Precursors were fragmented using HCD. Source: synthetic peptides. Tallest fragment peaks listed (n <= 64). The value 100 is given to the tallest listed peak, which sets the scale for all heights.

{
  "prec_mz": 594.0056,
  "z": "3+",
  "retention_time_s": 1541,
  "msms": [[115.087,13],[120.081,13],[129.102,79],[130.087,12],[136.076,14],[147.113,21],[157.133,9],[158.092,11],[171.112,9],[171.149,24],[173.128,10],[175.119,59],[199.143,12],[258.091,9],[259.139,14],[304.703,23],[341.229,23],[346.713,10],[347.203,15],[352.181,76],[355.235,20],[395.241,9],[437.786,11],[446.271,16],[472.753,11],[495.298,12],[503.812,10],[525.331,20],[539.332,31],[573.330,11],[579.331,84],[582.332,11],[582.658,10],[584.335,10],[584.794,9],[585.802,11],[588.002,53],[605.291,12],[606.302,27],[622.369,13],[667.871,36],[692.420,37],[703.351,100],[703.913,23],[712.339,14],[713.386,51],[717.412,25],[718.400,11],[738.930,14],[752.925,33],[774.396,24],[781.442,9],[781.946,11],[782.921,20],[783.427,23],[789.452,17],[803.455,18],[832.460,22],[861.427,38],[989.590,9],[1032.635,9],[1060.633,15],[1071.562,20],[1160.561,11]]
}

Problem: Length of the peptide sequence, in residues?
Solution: 16 residues in total.

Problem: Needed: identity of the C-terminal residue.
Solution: Arginine, symbol R.

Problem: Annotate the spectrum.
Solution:
703.351: y6
352.181: y6^2
175.119: y1
588.002: prec-H2O^3
713.386: y13^2
861.427: y8
692.420: b6-NH3
667.871: b12^2
752.925: b14^2
539.332: b10^2
606.302: y5
717.412: b13^2
774.396: y7
171.149: a2
304.703: b5^2
783.427: y14-NH3^2 isotope
832.460: y15-NH3^2
782.921: y14-NH3^2
1071.562: y10
803.455: b15^2
446.271: y4
1060.633: b10-NH3
347.203: y3
259.139: y2-NH3
199.143: b2
495.298: b9-NH3^2
158.092: y1-NH3
346.713: b6-NH3^2
503.812: b9^2
171.112: int(VA)
258.091: int(PC[Carbamidomethyl])
989.590: b9-NH3
395.241: b7-NH3^2

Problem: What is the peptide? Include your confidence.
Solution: VVRPRTPLSAPC[Carbamidomethyl]VATR - 99%